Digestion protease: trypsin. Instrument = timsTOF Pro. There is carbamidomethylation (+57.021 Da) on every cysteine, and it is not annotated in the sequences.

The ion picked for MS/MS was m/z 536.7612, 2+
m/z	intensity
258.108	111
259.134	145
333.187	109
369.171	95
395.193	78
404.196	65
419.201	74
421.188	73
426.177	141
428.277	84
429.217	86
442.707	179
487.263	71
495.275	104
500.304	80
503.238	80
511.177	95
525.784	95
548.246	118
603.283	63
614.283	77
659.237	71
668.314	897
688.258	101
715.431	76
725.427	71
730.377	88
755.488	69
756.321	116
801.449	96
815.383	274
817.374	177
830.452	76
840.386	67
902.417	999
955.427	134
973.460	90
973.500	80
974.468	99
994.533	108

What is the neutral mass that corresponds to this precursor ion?
The m/z less the proton mass (1.00728), all multiplied by 2, is 1071.508 Da.

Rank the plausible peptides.
VASFMGFGTR [confident]

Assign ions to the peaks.
y3	333.187
y6	668.314
y7	815.383
y8	902.417
y9	973.460
y8-H2O^2	442.707
y9+i	974.468

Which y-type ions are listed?
y3, y6, y7, y8 and y9.